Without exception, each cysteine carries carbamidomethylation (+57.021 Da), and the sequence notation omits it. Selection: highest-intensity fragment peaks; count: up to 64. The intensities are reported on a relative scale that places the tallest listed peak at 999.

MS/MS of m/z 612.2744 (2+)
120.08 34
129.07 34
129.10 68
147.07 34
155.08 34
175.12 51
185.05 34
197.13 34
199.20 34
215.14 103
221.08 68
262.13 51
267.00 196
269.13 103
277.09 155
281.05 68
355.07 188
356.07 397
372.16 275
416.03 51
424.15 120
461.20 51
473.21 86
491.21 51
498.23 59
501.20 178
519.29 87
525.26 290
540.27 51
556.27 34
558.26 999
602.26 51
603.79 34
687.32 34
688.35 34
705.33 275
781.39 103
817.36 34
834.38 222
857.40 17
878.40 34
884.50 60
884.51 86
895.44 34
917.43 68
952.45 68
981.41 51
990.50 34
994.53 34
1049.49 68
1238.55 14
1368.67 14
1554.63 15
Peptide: EIM[Oxidation]EFPGNDR
Confidence: 99%
Modified residues: oxidation on M3 | Formula: C51H78N14O19S | Calculated monoisotopic mass: 1222.5288 Da | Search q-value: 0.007 | Protein's organism: Cicer arietinum | Order not shown by the fragments: E1-I2, G7-D9
Peak labels: y5 (558.26) | b3-H2O (372.16) | y6 (705.33) | y7 (834.38) | b4-H2O (501.20) | int(M[Oxidation]E) (277.09) | int(M[Oxidation]EF) (424.15) | a2 (215.14) | y1 (175.12) | y4 (461.20) | y8^2 (491.21) | y8 (981.41) | Imm-F (120.08) | y6-H2O (687.32) | y7-NH3 (817.36)

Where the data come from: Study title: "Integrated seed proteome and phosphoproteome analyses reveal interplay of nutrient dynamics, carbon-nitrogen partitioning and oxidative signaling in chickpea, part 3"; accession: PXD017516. Species: Cicer arietinum. Enzymatic digestion was performed using trypsin. Tandem mass spectra were obtained on TripleTOF 6600.